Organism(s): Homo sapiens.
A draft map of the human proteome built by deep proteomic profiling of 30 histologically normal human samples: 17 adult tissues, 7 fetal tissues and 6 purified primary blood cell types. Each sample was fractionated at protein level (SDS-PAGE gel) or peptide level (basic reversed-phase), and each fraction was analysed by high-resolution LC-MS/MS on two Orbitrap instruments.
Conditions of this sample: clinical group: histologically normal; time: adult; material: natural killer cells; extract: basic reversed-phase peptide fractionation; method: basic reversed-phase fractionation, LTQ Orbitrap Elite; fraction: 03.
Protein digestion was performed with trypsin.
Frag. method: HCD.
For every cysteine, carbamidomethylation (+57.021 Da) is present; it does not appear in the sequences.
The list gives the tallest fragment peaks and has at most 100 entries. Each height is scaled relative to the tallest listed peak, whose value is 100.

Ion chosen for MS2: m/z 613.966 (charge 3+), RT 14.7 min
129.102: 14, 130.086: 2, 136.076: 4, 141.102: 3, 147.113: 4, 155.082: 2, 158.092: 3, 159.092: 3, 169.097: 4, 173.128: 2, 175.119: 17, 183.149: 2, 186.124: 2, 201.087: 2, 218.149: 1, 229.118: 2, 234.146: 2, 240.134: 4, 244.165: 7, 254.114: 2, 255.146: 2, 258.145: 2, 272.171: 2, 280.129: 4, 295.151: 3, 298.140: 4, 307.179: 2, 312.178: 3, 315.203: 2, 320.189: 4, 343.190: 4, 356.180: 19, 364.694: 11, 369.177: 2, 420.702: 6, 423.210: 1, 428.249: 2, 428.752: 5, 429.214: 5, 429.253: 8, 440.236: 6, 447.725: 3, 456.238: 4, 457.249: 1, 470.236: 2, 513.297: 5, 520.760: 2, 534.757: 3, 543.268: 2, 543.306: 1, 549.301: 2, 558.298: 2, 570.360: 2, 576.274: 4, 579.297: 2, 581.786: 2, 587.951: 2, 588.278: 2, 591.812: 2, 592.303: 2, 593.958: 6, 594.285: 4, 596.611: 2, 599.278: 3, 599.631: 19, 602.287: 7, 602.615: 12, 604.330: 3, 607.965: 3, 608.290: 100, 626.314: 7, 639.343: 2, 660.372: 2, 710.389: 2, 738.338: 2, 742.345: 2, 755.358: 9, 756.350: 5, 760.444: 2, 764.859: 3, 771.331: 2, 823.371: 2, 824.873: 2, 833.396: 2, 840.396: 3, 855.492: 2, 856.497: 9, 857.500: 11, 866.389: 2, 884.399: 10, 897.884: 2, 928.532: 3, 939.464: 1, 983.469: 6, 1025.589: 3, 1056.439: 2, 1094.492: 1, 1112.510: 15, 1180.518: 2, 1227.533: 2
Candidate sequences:
- (+43.01)-RRKEDEVEEWQHR | high
Chemical formula: C76H118N28O26 | Calculated mass: 1838.8772 Da | Cleavages seen: 9 of 12 | Neutral mass: 1838.876 Da
Assigned peaks: 158.092 = y1-NH3, 159.092 = immonium W, 175.119 = y1, 229.118 = internal EV, 234.146 = b3-NH3^2+, 240.134 = internal KE-H2O, 258.145 = internal KE, 295.151 = y2-NH3, 307.179 = b4^2+, 312.178 = y2, 356.180 = b5-NH3^2+, 364.694 = b5^2+, 369.177 = y5-H2O^2+, 420.702 = b6-NH3^2+, 423.210 = y3-NH3, 429.214 = b6^2+, 440.236 = y3, 470.236 = b7-NH3^2+, 534.757 = b8-NH3^2+, 543.268 = b8^2+, 599.278 = b9-NH3^2+, 607.965 = parent-H2O^3+, 608.290 = parent-NH3^3+, 626.314 = y4, 738.338 = y5-NH3, 755.358 = y5, 756.350 = b11-NH3^2+, 764.859 = b11^2+, 824.873 = b12-NH3^2+, 833.396 = b12^2+, 840.396 = b6-NH3, 866.389 = y6-H2O, 884.399 = y6, 939.464 = b7-NH3, 983.469 = y7, 1094.492 = y8-H2O, 1112.510 = y8, 1227.533 = y9